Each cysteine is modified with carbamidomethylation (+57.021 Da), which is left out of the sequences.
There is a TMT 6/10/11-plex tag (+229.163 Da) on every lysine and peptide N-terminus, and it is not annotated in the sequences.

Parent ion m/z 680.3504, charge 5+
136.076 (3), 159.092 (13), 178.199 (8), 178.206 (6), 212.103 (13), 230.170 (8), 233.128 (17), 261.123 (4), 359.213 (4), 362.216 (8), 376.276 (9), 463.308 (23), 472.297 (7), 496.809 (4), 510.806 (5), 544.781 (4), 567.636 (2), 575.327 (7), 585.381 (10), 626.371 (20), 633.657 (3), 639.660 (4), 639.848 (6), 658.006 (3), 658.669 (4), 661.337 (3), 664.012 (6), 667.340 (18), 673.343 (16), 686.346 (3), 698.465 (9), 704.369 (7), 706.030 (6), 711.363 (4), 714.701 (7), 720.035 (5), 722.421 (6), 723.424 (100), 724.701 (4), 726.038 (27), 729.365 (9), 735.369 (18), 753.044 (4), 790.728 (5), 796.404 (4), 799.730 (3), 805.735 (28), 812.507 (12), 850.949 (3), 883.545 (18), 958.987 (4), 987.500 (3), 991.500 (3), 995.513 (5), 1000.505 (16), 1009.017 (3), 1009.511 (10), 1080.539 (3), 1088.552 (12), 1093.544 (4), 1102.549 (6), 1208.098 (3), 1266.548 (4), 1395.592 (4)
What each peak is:
723.424 y4
805.735 b18³⁺
463.308 y2
626.371 y3
735.369 b16³⁺
883.545 b6
233.128 internal PY-CO
673.343 b15³⁺
1000.505 b15-H2O²⁺
212.103 internal PN
159.092 W immonium
812.507 b5
1009.511 b15²⁺
585.381 b3
376.276 y1
698.465 b4
230.170 tag ion
362.216 y4²⁺
575.327 b8²⁺
704.369 b10²⁺
472.297 b2
639.848 b9²⁺
1102.549 b16²⁺
510.806 b7²⁺
359.213 b1
1093.544 b16-H2O²⁺
639.660 b14³⁺
958.987 b14²⁺
261.123 internal PY
1208.098 b18²⁺
850.949 b12²⁺
136.076 Y immonium
567.636 b12³⁺
Assignment: EIILNAHEEEHRESTWPNPYPYSK [99%]
PTMs: only the fixed ones; Explained intensity: 70%; Backbone bonds with an ion: 19 of 23; From protein: NADPH-dependent 3-keto-steroid reductase Hsd3b5 (Hsd3b5, Q61694); Protein's organism: Mus musculus; Measured neutral mass: 3396.716 Da; Residues the ladder does not order: H11-R12, E13-S14, P17-N18, P19-Y20

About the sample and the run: The sample was sourced from Mus musculus. Sample details: run type: fraction series; material: liver; genotype: Hlcs floxed; time: 24 h fasted; tmt mix: eGFP-injected control and iCre-injected Hlcs liver knockout; fraction: 3. Proteolysis was carried out with trypsin. The measurements used Orbitrap Fusion Lumos as the mass spectrometer and HCD for fragmentation.